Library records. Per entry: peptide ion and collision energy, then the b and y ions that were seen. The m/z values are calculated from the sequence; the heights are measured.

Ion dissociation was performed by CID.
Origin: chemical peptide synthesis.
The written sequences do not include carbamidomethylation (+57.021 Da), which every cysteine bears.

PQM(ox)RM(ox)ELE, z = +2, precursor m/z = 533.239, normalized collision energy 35
* 226.119 [12] b2
* 261.145 [5] y2
* 338.649 [7] b5 2+
* 373.154 [2] b3
* 390.187 [2] y3
* 403.170 [24] b6 2+
* 459.712 [100] b7 2+
* 484.712 [17] y7 2+
* 676.291 [7] b5
* 693.324 [15] y5
* 805.333 [10] b6
* 840.359 [20] y6
* 918.417 [7] b7
* 968.418 [2] y7

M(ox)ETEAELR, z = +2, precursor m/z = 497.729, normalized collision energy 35
* 175.119 [4] y1
* 277.085 [34] b2
* 288.203 [35] y2
* 359.690 [4] y6 2+
* 378.133 [11] b3
* 417.246 [16] y3
* 488.283 [100] y4
* 507.176 [3] b4
* 578.213 [2] b5
* 617.325 [26] y5
* 707.255 [10] b6
* 718.373 [75] y6
* 820.339 [3] b7
* 847.416 [5] y7

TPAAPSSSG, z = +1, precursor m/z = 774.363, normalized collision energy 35
* 250.103 [3] y3
* 337.135 [3] y4
* 341.182 [10] b4
* 434.188 [100] y5
* 505.225 [24] y6
* 525.267 [6] b6
* 576.262 [13] y7
* 612.299 [9] b7
* 673.315 [7] y8
* 699.331 [9] b8

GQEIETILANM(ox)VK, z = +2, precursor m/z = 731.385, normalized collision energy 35
* 246.181 [3] y2
* 315.130 [7] b3
* 346.194 [1] y6 2+
* 393.217 [9] y3
* 402.736 [2] y7 2+
* 428.214 [13] b4
* 453.260 [3] y8 2+
* 507.260 [53] y4
* 517.781 [3] y9 2+
* 557.257 [22] b5
* 574.323 [6] y10 2+
* 578.297 [76] y5
* 638.844 [10] y11 2+
* 658.304 [23] b6
* 691.381 [100] y6
* 702.874 [40] y12 2+
* 771.388 [34] b7
* 804.465 [28] y7
* 884.472 [44] b8
* 905.512 [41] y8
* 955.509 [40] b9
* 1034.555 [46] y9
* 1069.552 [9] b10
* 1147.639 [17] y10
* 1216.588 [7] b11
* 1315.656 [22] b12